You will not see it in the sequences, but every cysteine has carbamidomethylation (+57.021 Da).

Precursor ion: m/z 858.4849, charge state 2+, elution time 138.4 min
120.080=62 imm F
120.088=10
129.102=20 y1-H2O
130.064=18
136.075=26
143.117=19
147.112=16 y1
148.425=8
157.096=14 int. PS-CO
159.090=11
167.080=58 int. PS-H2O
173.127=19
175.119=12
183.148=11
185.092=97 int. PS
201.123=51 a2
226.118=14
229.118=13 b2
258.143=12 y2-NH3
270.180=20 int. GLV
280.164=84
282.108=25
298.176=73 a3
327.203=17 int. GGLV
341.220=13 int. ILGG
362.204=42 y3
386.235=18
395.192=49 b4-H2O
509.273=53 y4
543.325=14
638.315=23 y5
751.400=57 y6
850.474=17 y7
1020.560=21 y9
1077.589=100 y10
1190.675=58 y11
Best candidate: IDPSILGGLVLEFSQK
Confidence in the match: 99%
Other possibilities: none
PTMs: none; Calculated mass: 1714.9505 Da; Mass error: +2.7 ppm; Matched intensity: 75%; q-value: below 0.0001; Precursor neutral mass: 1714.955 Da

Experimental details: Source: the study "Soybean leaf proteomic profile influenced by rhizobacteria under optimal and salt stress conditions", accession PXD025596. Sample: Glycine max. The sample: material: leaf; setting: growth chamber, vermiculite; time: 28 days after planting. Proteolysis: trypsin. Mass spectrometer used: Q Exactive HF.